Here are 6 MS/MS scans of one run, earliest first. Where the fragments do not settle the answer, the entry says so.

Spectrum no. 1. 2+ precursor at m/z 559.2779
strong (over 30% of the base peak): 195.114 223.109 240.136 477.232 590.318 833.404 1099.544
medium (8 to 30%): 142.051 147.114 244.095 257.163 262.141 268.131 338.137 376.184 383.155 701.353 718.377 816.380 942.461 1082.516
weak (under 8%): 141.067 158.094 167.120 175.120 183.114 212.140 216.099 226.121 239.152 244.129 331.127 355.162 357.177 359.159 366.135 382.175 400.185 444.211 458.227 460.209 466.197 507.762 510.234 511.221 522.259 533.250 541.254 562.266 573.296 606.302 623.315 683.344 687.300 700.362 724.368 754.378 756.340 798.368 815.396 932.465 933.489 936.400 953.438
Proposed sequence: (+57.02)-QVDQLTNDK [80%]
Interpreted peaks: 147.11 is y1; 262.14 is y2; 376.18 is y3; 477.23 is y4; 590.32 is y5; 718.38 is y6; 833.40 is y7; 932.47 is y8; 400.19 is b3; 244.13 is y2-18; 359.16 is y3-17; 460.21 is y4-17; 573.30 is y5-17; 700.36 is y6-18; 701.35 is y6-17; 815.40 is y7-18; 816.38 is y7-17; 458.23 is y8-17(2+); 268.13 is b2-17; 382.18 is b3-18; 383.16 is b3-17; 510.23 is b4-18; 511.22 is b4-17; 623.32 is b5-18; 724.37 is b6-18; 953.44 is b8-18; 158.09 is a1; 257.16 is a2; 216.10 is internal-TN; 244.10 is internal-DQ; 331.13 is internal-TND; 357.18 is internal-DQL; 444.21 is internal-LTND

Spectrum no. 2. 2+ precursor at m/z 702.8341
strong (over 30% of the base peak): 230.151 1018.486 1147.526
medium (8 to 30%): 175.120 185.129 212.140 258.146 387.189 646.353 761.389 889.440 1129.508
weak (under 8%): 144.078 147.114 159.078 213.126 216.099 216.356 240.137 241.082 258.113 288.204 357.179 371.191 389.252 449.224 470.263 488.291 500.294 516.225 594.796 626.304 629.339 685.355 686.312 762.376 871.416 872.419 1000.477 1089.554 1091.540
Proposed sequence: (+57.02)-SLEEQDQETLR [65%]
Interpreted peaks: 175.12 is y1; 288.20 is y2; 389.25 is y3; 646.35 is y5; 761.39 is y6; 889.44 is y7; 1018.49 is y8; 1147.53 is y9; 258.15 is b2; 387.19 is b3; 872.42 is y7-17; 1000.48 is y8-18; 1129.51 is y9-18; 240.14 is b2-18; 230.15 is a2

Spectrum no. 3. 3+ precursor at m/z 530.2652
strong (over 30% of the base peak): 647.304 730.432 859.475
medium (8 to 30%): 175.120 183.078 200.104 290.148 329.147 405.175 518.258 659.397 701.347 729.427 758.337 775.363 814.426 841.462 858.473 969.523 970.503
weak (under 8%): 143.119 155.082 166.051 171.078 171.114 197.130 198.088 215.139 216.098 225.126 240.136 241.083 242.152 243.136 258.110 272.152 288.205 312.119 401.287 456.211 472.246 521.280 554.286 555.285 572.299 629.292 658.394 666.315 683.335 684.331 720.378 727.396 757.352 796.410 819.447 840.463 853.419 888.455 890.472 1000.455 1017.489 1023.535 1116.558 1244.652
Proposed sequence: TNEKVELQELN(+0.98)DR [99%]
Interpreted peaks: 175.12 is y1; 290.15 is y2; 405.18 is y3; 518.26 is y4; 647.30 is y5; 775.36 is y6; 888.46 is y7; 1017.49 is y8; 1116.56 is y9; 1244.65 is y10; 216.10 is b2; 572.30 is b5; 701.35 is b6; 814.43 is b7; 629.29 is y5-18; 757.35 is y6-18; 758.34 is y6-17; 1000.46 is y8-17; 198.09 is b2-18; 456.21 is b4-17; 555.29 is b5-17; 683.34 is b6-18; 684.33 is b6-17

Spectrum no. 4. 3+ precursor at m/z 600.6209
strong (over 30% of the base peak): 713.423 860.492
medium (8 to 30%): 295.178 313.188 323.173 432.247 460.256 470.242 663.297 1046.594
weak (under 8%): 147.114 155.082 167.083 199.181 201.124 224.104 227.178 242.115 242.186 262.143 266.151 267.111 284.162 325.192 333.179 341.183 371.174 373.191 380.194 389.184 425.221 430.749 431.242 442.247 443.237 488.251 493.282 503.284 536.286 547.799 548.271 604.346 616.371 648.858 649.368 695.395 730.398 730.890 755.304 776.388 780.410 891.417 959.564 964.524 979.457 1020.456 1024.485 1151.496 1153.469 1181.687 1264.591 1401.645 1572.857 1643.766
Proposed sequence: (+57.02)-VIEHIMEDLDTNADK [80%]
Interpreted peaks: 147.11 is y1; 262.14 is y2; 333.18 is y3; 548.27 is y5; 663.30 is y6; 776.39 is y7; 891.42 is y8; 1020.46 is y9; 1151.50 is y10; 1264.59 is y11; 1401.65 is y12; 1643.77 is y14; 536.29 is b4; 649.37 is b5; 325.19 is b5(2+); 780.41 is b6; 1024.49 is b8; 242.19 is a2

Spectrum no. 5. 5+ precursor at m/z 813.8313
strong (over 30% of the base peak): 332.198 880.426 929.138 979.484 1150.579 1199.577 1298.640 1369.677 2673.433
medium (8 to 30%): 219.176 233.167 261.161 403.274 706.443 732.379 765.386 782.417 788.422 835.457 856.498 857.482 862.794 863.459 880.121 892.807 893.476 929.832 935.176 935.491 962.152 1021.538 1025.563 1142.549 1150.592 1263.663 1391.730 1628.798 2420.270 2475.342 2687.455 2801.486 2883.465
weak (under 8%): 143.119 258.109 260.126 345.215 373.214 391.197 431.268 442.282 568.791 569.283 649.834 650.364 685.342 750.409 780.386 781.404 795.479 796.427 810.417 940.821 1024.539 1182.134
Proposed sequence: K(+14.02)LHEEEIQELQAQIQEQHVQIDVDVSKPDLTAALR [35%]
Interpreted peaks: 856.50 is y8; 750.41 is y14(2+); 2475.34 is y22; 780.39 is b6; 893.48 is b7; 1021.54 is b8; 1150.58 is b9; 1263.66 is b10; 1391.73 is b11

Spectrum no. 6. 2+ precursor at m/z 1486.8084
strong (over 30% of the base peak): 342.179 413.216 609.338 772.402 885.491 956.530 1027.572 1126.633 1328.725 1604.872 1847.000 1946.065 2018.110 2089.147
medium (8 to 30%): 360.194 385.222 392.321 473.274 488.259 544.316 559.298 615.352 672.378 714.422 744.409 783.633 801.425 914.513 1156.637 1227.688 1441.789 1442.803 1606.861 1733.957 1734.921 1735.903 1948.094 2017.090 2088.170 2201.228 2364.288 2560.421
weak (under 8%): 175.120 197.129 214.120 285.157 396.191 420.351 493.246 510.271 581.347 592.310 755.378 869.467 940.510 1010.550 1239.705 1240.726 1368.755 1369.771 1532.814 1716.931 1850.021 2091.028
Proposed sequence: (+57.02)-VGAGAPVYLAAVLEYLTAEILELAGNAAR [75%]
Interpreted peaks: 175.12 is y1; 488.26 is y5; 559.30 is y6; 672.38 is y7; 801.43 is y8; 914.51 is y9; 1156.64 is y11; 1227.69 is y12; 1328.73 is y13; 1604.87 is y15; 1847.00 is y17; 2017.09 is y19; 2201.23 is y21; 2364.29 is y22; 2560.42 is y24; 214.12 is b2; 285.16 is b3; 342.18 is b4; 413.22 is b5; 510.27 is b6; 609.34 is b7; 772.40 is b8; 885.49 is b9; 956.53 is b10; 1027.57 is b11; 1126.63 is b12; 1239.71 is b13; 1368.76 is b14; 385.22 is a5; 581.35 is a7; 744.41 is a8; 197.13 is internal-PV; 360.19 is internal-PVY; 544.32 is internal-PVYLA; 615.35 is internal-PVYLAA

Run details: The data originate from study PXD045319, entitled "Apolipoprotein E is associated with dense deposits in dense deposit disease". The sample was prepared from Homo sapiens. The sample: material: laser-microdissected glomeruli (FFPE kidney biopsy); clinical group: C3 glomerulonephritis. enzyme=trypsin.